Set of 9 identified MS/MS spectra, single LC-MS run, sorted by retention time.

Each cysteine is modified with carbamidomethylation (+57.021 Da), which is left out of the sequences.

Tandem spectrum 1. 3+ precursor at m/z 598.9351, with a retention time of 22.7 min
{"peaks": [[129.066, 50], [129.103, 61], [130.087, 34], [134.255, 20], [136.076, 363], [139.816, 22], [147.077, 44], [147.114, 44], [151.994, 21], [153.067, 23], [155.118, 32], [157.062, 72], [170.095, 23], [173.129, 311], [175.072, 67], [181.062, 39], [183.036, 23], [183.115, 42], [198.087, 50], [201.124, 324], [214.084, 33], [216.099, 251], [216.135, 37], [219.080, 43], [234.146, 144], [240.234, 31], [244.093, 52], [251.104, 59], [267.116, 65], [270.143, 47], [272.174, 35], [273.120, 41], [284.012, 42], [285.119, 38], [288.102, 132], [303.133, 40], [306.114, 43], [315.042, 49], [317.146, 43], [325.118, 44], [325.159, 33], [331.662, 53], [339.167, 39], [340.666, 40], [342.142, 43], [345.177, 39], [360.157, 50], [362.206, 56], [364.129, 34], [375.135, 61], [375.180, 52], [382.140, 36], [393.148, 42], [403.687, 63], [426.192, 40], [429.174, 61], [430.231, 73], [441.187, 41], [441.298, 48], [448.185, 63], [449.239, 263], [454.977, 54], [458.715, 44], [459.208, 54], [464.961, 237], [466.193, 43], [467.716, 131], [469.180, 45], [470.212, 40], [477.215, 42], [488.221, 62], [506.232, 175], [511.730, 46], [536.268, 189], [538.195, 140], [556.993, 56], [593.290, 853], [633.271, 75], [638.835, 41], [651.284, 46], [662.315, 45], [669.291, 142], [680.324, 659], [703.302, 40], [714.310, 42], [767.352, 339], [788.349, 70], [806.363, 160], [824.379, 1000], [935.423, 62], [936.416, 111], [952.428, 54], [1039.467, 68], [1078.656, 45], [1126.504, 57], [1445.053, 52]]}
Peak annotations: 147.114 (y1 +K), 234.146 (y2 +S), 362.206 (y3 +Q), 449.239 (y4 +S), 536.268 (y5 +S), 593.290 (y6 +G), 680.324 (y7 +S), 340.666 (y7^2+), 767.352 (y8 +S), 824.379 (y9 +G), 952.428 (y10 +Q), 1039.467 (y11 +S), 1126.504 (y12 +S), 201.124 (b2 +LS), 506.232 (b5 +SSM), 669.291 (b6 +Y), 129.103 (y1-18), 130.087 (y1-17), 216.135 (y2-18), 345.177 (y3-17), 662.315 (y7-18), 331.662 (y7-18^2+), 806.363 (y9-18), 403.687 (y9-18^2+), 935.423 (y10-17), 467.716 (y10-18^2+), 511.730 (y11-17^2+), 183.115 (b2-18), 270.143 (b3-18), 488.221 (b5-18), 651.284 (b6-18), 173.129 (a2), 147.077 (int. SS-28), 157.062 (int. SS-18), 175.072 (int. SS), 198.087 (int. SQ-18), 216.099 (int. SQ), 219.080 (int. SM), 251.104 (int. YS), 273.120 (int. SQG), 285.119 (int. SSQ-18), 288.102 (int. SSM-18), 303.133 (int. SSQ), 306.114 (int. SSM), 393.148 (int. SSSM), 466.193 (int. YSSQ), 469.180 (int. SSMY), 136.076 (Imm-Y)
Plausible peptides:
1. LSSSMYSSQGSSGSSQSK [high, 99%]
Modified residues: none
Calculated monoisotopic mass: 1793.7738 Da

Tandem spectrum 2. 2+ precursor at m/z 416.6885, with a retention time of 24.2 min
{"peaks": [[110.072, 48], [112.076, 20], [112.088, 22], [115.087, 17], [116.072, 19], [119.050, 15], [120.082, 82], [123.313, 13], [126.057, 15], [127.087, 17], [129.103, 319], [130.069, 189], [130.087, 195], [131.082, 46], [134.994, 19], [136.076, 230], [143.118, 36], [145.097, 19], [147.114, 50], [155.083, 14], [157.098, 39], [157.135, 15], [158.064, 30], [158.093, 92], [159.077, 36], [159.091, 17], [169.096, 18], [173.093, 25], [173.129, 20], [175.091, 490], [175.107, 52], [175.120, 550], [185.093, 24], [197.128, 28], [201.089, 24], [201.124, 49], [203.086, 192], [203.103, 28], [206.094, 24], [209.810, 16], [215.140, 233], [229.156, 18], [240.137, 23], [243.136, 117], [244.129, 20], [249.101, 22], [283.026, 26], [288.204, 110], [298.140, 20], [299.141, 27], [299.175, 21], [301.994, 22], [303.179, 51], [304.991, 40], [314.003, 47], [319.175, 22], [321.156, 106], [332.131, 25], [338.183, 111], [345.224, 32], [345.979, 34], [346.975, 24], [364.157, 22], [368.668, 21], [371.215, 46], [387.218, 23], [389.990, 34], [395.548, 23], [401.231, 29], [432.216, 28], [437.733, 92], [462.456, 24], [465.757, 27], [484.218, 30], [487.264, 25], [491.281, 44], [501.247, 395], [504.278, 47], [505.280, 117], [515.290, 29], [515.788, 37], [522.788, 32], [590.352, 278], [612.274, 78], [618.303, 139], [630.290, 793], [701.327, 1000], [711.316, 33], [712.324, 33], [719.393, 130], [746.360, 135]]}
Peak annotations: 175.120 (y1 +R), 338.183 (y2 +Y), 501.247 (y3 +Y), 630.290 (y4 +E), 701.327 (y5 +A), 203.086 (b2 +MA), 332.131 (b3 +E), 158.093 (y1-17), 321.156 (y2-17), 484.218 (y3-17), 612.274 (y4-18), 175.091 (a2), 173.093 (int. AE-28), 201.089 (int. AE), 112.088 (Imm-R-17), 136.076 (Imm-Y)
Plausible peptides:
1. MAEYYR [high, 98%]
Modified residues: none
Calculated monoisotopic mass: 831.3585 Da

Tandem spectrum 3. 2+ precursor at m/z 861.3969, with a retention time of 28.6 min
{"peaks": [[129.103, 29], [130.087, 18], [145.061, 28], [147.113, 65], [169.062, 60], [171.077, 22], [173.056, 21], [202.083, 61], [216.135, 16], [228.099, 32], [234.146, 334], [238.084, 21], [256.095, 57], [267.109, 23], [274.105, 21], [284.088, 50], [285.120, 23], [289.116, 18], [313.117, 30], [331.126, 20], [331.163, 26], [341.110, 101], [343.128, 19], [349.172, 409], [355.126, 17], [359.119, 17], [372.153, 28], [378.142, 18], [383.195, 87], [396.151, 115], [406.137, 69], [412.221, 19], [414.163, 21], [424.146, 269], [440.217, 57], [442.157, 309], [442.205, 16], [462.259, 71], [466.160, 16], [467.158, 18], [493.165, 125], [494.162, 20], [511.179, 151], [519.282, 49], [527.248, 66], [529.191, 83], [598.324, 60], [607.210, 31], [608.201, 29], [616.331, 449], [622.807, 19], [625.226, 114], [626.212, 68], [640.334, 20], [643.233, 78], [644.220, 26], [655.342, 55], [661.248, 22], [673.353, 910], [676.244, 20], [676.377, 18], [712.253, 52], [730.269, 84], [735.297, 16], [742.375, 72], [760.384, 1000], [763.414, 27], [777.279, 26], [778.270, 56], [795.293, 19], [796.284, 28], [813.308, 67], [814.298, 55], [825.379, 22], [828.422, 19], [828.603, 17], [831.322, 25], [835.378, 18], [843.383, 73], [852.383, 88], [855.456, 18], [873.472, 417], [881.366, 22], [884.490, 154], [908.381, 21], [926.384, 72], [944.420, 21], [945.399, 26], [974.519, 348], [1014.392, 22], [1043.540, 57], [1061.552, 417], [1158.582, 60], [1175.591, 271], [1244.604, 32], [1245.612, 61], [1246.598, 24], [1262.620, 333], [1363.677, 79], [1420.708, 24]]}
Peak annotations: 147.113 (y1 +K), 234.146 (y2 +S), 349.172 (y3 +D), 462.259 (y4 +L), 519.282 (y5 +G), 616.331 (y6 +P), 673.353 (y7 +G), 760.384 (y8 +S), 873.472 (y9 +L), 974.519 (y10 +T), 1061.552 (y11 +S), 1175.591 (y12 +N), 1262.620 (y13 +S), 1363.677 (y14 +T), 1420.708 (y15 +G), 359.119 (b4), 661.248 (b7 +TSN), 129.103 (y1-18), 130.087 (y1-17), 216.135 (y2-18), 331.163 (y3-18), 598.324 (y6-18), 655.342 (y7-18), 742.375 (y8-18), 855.456 (y9-18), 1043.540 (y11-18), 1158.582 (y12-17), 1244.604 (y13-18), 1245.612 (y13-17), 622.807 (y13-18^2+), 169.062 (b2-18), 284.088 (b3-18), 341.110 (b4-18), 442.157 (b5-18), 529.191 (b6-18), 643.233 (b7-18), 644.220 (b7-17), 730.269 (b8-18), 831.322 (b9-18), 274.105 (a3), 331.126 (a4), 852.383 (prec-18^2+), 145.061 (int. SG), 173.056 (int. GN[+0.9840]), 202.083 (int. SN), 289.116 (int. SNS), 383.195 (int. PGLD)
Plausible peptides:
1. EGN[+0.9840]GTSNSTLSGPGLDSK [high, 99%]
Modified residues: deamidation on N3
Calculated monoisotopic mass: 1720.7752 Da

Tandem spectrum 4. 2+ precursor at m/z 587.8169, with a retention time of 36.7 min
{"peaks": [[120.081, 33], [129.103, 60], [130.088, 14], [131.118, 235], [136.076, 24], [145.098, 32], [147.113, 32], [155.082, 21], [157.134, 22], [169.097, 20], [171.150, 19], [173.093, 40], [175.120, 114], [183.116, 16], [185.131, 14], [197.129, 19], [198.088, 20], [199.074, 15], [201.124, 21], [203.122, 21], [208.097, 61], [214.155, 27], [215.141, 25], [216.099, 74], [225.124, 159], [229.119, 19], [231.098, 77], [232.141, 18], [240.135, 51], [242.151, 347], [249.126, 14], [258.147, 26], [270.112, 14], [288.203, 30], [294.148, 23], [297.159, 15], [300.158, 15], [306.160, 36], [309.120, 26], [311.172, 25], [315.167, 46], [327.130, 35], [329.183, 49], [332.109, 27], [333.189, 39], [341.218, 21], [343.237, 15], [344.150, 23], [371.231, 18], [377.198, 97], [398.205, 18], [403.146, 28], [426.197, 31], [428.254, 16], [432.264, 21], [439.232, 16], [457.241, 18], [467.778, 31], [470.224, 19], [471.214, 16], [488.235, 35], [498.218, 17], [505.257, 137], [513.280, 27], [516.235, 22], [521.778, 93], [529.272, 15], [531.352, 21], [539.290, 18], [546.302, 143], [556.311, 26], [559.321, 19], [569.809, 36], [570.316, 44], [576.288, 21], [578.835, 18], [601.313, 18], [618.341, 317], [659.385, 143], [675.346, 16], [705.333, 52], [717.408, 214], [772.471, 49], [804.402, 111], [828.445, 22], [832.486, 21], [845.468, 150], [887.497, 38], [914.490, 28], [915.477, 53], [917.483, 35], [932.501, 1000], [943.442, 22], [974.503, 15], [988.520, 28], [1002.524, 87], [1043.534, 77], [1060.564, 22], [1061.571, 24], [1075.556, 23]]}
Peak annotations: 175.120 (y1 +R), 306.160 (y2 +M), 377.198 (y3 +A), 505.257 (y4 +Q), 618.341 (y5 +L), 717.408 (y6 +V), 845.468 (y7 +Q), 932.501 (y8 +S), 1060.564 (y9 +Q), 242.151 (b2 +LQ), 329.183 (b3 +S), 457.241 (b4 +Q), 556.311 (b5 +V), 488.235 (y4-17), 601.313 (y5-17), 828.445 (y7-17), 914.490 (y8-18), 915.477 (y8-17), 1043.534 (y9-17), 521.778 (y9-18^2+), 225.124 (b2-17), 311.172 (b3-18), 439.232 (b4-18), 214.155 (a2), 198.088 (int. QS-18), 216.099 (int. QS), 297.159 (int. SQV-18), 315.167 (int. SQV), 341.218 (int. QVL), 428.254 (int. SQVL), 1061.571 (y9 13C)
Plausible peptides:
1. LQSQVLQAMR with an M+1 precursor [fairly high, 90%]
Modified residues: none
Calculated monoisotopic mass: 1172.6336 Da

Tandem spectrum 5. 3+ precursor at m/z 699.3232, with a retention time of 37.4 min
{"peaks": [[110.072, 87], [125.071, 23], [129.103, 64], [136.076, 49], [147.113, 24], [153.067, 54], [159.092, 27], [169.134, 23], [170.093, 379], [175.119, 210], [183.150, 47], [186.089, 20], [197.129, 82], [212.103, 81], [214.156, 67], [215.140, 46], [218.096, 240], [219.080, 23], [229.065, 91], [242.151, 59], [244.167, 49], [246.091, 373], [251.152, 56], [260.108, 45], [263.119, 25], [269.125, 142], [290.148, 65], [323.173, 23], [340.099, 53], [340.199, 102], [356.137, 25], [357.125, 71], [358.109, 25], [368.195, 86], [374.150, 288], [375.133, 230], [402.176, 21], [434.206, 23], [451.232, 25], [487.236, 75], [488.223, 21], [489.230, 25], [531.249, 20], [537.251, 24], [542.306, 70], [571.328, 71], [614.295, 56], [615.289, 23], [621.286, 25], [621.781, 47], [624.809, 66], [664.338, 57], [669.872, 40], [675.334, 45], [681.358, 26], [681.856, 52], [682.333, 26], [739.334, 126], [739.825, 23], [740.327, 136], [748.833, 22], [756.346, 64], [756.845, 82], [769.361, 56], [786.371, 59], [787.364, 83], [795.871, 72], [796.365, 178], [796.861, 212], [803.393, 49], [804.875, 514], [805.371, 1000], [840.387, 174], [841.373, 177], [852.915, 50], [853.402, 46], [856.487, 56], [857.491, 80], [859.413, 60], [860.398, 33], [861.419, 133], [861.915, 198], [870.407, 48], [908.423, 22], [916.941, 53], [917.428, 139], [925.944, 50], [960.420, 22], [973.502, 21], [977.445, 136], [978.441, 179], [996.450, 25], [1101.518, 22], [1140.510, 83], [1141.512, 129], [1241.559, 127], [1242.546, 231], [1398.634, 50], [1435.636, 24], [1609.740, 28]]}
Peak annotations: 175.119 (y1 +R), 290.148 (y2 +D), 682.333 (y5 +TYQ), 739.334 (y6 +G), 840.387 (y7 +T), 977.445 (y8 +H), 489.230 (y8^2+), 1140.510 (y9 +Y), 1241.559 (y10 +T), 621.286 (y10^2+), 756.845 (y13^2+ +N[+0.9840]GV), 1609.740 (y14 +P), 805.371 (y14^2+), 861.915 (y15^2+ +L), 925.944 (y16^2+ +Q), 246.091 (b2 +NM), 374.150 (b3 +Q), 487.236 (b4 +L), 756.346 (b7 +PN[+0.9840]G), 960.420 (y8-17), 796.365 (y14-18^2+), 796.861 (y14-17^2+), 852.915 (y15-18^2+), 853.402 (y15-17^2+), 916.941 (y16-18^2+), 917.428 (y16-17^2+), 229.065 (b2-17), 356.137 (b3-18), 357.125 (b3-17), 1101.518 (b10-18), 218.096 (a2), 214.156 (int. QL-28), 242.151 (int. QL), 260.108 (int. MQ), 110.072 (Imm-H), 136.076 (Imm-Y)
Plausible peptides:
1. NMQLPN[+0.9840]GVTYHTGTYQDR [high, 98%]
Modified residues: deamidation on N6
Calculated monoisotopic mass: 2094.9429 Da

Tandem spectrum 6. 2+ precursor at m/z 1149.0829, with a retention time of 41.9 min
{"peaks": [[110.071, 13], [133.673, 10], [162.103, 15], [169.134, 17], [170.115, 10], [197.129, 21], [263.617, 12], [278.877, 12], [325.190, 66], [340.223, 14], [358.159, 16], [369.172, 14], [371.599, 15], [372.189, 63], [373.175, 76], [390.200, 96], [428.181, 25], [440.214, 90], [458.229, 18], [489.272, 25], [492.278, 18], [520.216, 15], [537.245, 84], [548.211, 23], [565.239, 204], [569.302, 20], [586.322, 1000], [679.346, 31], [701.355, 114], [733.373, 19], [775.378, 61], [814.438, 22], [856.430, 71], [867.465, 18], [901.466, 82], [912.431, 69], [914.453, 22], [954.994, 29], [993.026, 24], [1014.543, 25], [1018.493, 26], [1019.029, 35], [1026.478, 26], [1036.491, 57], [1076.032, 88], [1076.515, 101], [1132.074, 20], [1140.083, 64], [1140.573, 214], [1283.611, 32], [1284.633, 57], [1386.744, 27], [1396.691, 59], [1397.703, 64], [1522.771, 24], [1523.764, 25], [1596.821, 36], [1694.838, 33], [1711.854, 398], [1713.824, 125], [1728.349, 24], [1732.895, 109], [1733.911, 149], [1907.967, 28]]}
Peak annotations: 390.200 (y3 +QDK), 489.272 (y4 +V), 586.322 (y5 +P), 701.355 (y6 +D), 814.438 (y7 +L), 901.466 (y8 +S), 1014.543 (y9 +L), 1522.771 (y14), 1732.895 (y16 +PL), 428.181 (b4), 565.239 (b5 +H), 775.378 (b7 +PL), 912.431 (b8 +H), 1026.478 (b9 +N), 1283.611 (b12 +SGL), 1396.691 (b13 +L), 1596.821 (b15 +SL), 1711.854 (b16 +D), 856.430 (b16^2+), 1907.967 (b18 +PV), 1076.032 (b20^2+ +QD), 372.189 (y3-18), 373.175 (y3-17), 569.302 (y5-17), 548.211 (b5-17), 733.373 (b14-18^2+), 1694.838 (b16-17), 537.245 (a5), 1140.083 (prec-18^2+), 1140.573 (prec-17^2+), 169.134 (int. PV-28), 197.129 (int. PV), 325.190 (int. PVQ), 440.214 (int. DPVQ), 110.071 (Imm-H), 1397.703 (b13 13C), 1523.764 (y14 13C), 1733.911 (y16 13C)
Plausible peptides:
1. PSENHPLHNSGLLSLDPVQDK [high, 99%]
Modified residues: none
Calculated monoisotopic mass: 2296.1448 Da

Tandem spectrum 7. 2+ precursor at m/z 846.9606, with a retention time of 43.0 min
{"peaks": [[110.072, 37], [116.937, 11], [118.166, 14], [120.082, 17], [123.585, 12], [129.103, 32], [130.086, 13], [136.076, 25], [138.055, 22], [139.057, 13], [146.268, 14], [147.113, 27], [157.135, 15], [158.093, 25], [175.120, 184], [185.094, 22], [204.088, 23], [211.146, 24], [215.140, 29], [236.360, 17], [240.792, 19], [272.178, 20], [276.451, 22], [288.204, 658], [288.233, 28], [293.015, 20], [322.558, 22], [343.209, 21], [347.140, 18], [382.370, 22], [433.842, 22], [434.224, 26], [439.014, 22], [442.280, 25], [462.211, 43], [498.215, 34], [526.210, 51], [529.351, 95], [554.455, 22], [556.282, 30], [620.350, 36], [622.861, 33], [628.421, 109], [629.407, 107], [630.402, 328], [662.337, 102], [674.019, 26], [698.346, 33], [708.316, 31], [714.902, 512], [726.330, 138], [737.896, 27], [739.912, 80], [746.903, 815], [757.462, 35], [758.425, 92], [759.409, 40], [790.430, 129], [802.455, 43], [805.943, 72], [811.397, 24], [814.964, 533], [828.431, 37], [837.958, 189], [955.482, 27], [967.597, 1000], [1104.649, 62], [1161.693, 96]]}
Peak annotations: 175.120 (y1 +R), 288.204 (y2 +L), 529.351 (y5 +GLA), 628.421 (y6 +V), 757.462 (y7 +E), 967.597 (y9 +PL), 1104.649 (y10 +H), 1161.693 (y11 +G), 746.903 (y14^2+ +PSM[+15.9949]), 790.430 (y15^2+ +S), 726.330 (b7), 158.093 (y1-17), 714.902 (y14-64^2+), 737.896 (y14-18^2+), 758.425 (y15-64^2+), 708.316 (b7-18), 814.964 (prec-64^2+), 837.958 (prec-18^2+), 185.094 (int. SP), 211.146 (int. PL), 526.210 (int. PSM[+15.9949]GH), 110.072 (Imm-H)
Plausible peptides:
1. LSPSM[+15.9949]GHPLEVGLALR [high, 99%]
Modified residues: oxidation on M5
Calculated monoisotopic mass: 1691.9029 Da

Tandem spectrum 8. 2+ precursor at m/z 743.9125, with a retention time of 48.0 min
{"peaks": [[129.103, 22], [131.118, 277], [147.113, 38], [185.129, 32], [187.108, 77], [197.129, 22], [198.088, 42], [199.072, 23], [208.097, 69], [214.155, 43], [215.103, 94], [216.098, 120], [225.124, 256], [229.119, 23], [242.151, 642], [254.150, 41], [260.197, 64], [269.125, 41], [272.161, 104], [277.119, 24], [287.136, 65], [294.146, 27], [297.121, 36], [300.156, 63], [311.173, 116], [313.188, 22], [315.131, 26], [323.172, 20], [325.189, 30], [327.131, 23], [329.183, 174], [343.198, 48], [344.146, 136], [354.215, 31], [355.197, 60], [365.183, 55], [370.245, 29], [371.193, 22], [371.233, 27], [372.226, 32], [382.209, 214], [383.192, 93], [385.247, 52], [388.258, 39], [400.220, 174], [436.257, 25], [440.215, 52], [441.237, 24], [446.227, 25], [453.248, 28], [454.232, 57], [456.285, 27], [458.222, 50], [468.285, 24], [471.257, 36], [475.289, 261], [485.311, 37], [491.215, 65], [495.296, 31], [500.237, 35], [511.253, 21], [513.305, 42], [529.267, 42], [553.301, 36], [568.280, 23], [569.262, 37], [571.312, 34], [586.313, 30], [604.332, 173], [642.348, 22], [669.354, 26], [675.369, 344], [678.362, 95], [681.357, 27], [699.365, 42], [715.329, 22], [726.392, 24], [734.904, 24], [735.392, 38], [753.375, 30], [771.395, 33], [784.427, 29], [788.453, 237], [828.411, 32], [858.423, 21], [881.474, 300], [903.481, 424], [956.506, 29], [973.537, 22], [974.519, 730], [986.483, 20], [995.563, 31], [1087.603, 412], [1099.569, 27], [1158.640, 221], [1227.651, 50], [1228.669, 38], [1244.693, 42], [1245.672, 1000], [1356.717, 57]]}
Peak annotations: 147.113 (y1 +K), 260.197 (y2 +L), 388.258 (y3 +Q), 475.289 (y4 +S), 604.332 (y5 +Q[+0.9840]), 675.369 (y6 +A), 788.453 (y7 +I), 903.481 (y8 +D), 974.519 (y9 +A), 1087.603 (y10 +L), 1158.640 (y11 +A), 1245.672 (y12 +S), 242.151 (b2 +IQ), 329.183 (b3 +S), 400.220 (b4 +A), 513.305 (b5 +L), 699.365 (b7 +AD), 1099.569 (b11), 129.103 (y1-18), 370.245 (y3-18), 371.233 (y3-17), 956.506 (y9-18), 571.312 (y11-17^2+), 1227.651 (y12-18), 678.362 (y13-18^2+), 225.124 (b2-17), 311.173 (b3-18), 382.209 (b4-18), 383.192 (b4-17), 495.296 (b5-18), 681.357 (b7-18), 214.155 (a2), 372.226 (a4), 485.311 (a5), 734.904 (prec-18^2+), 735.392 (prec-17^2+), 185.129 (int. AL), 198.088 (int. QS-18), 216.098 (int. QS), 229.119 (int. DI), 254.150 (int. SAL-18), 269.125 (int. QSA-18), 272.161 (int. SAL), 287.136 (int. QSA), 300.156 (int. LAD), 343.198 (int. SALA), 371.193 (int. ALAD), 458.222 (int. Q[+0.9840]SQL)
Plausible peptides:
1. IQSALADIAQ[+0.9840]SQLK [high, 99%]
Modified residues: deamidation on Q10
Calculated monoisotopic mass: 1485.8039 Da
Apparently also in the isolation window: DVEFLPPQLPSDK/2 at m/z 742.89, with 215.103 (b2), 344.146 (b3), 446.227 (y4), 491.215 (b4), 784.427 (y7), 881.474 (y8)

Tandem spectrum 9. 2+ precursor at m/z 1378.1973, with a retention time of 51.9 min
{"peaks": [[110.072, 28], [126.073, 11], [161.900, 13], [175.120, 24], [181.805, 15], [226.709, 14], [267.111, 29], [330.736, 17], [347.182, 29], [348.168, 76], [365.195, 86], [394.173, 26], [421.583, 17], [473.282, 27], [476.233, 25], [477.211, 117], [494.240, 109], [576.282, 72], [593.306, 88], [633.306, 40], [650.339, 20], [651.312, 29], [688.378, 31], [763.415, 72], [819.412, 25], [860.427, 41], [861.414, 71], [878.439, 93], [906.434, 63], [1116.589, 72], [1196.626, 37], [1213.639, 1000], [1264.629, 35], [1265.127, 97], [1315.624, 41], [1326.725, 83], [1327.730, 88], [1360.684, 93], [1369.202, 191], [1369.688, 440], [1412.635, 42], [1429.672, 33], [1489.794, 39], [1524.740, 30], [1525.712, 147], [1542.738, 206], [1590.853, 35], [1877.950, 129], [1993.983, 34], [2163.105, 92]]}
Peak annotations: 175.120 (y1 +R), 473.282 (y4 +NLA), 688.378 (y6 +SQ), 819.412 (y7 +M), 906.434 (y8 +S), 1116.589 (y10 +PL), 1213.639 (y11 +P), 1326.725 (y12 +L), 1489.794 (y13 +Y), 1590.853 (y14 +T), 860.427 (y15^2+ +E), 1877.950 (y17 +GT), 2163.105 (y20 +GLD), 1264.629 (y23^2+ +HEV), 365.195 (b3 +QVH), 494.240 (b4 +E), 593.306 (b5 +V), 763.415 (b7 +GL), 878.439 (b8 +D), 1429.672 (b13), 1542.738 (b14 +L), 1196.626 (y11-17), 347.182 (b3-18), 348.168 (b3-17), 476.233 (b4-18), 477.211 (b4-17), 576.282 (b5-17), 633.306 (b6-17), 861.414 (b8-17), 1412.635 (b13-17), 1524.740 (b14-18), 1525.712 (b14-17), 1369.202 (prec-18^2+), 1369.688 (prec-17^2+), 267.111 (int. HE), 110.072 (Imm-H), 1265.127 (y23^2+ 13C), 1327.730 (y12 13C)
Plausible peptides:
1. QVHEVGLDGTETYLPPLSMSQNLAR [high, 99%]
Modified residues: none
Calculated monoisotopic mass: 2754.3647 Da

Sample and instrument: The sample is from Homo sapiens. Proteolytic enzyme: trypsin. Fragmentation method: HCD.